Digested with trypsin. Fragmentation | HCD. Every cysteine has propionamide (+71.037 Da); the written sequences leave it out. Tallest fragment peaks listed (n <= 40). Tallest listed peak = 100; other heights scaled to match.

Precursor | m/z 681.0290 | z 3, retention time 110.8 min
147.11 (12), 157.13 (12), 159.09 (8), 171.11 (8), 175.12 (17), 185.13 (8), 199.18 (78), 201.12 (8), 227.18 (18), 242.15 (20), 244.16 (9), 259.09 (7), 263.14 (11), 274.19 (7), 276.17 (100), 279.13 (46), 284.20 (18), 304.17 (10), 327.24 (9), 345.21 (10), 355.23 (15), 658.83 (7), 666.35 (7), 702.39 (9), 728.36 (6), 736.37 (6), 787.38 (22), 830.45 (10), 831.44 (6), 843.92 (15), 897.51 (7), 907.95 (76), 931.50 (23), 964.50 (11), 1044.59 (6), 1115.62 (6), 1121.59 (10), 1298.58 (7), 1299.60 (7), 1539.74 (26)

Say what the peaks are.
{"y1+": 175.12, "y2+": 276.17, "y7+": 831.44, "y11++": 658.83, "y13++": 787.38, "y14++": 843.92, "y16++": 907.95, "y17++": 964.50, "b2+": 227.18, "b3+": 284.20, "b4+": 355.23, "a2+": 199.18, "a4+": 327.24, "AI-CO internal": 157.13, "IG internal": 171.11, "AI internal": 185.13, "IQ internal": 242.15, "EE internal": 259.09}

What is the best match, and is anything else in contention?
IIGAIQEAEERLQQADTR
Match confidence: almost certain

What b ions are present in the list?
b2, b3 and b4.

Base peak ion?
The ion y2+ gives the peak at m/z 276.17; it corresponds to the last 2 residues (TR), charge 1+.